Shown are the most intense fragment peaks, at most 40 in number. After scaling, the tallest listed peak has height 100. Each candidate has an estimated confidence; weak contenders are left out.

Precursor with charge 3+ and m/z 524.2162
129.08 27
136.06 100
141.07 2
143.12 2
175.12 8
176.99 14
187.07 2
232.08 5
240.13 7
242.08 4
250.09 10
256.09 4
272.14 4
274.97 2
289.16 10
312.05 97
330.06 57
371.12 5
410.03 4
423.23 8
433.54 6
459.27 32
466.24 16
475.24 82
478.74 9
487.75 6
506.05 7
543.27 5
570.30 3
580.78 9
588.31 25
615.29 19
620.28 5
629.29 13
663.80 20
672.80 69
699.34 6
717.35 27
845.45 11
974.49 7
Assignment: GADS(+79.97)GEEKEEGINR - very high, 99%
Molecular formula: C58H96N19O30P
Error: -2.6 ppm
Matched intensity: 34%
Bond coverage: 8 of 13
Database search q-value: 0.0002
Taxon: Homo sapiens
Fragment assignments:
* 175.12 = y1
* 272.14 = y2-NH3
* 289.16 = y2
* 423.23 = y7 2+
* 459.27 = y4
* 478.74 = y8-H2O 2+
* 487.75 = y8 2+
* 543.27 = y9-H2O 2+
* 570.30 = y5-H2O
* 580.78 = y10 2+
* 588.31 = y5
* 615.29 = y11-H3PO4 2+
* 672.80 = y12-H3PO4 2+
* 699.34 = y6-H2O
* 717.35 = y6
* 845.45 = y7
* 974.49 = y8

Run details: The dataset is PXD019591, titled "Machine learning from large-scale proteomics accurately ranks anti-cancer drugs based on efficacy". Taxon: Homo sapiens. Recorded for this sample: material: cancer cell line. Proteolytic enzyme: trypsin. Measured on Q Exactive Plus.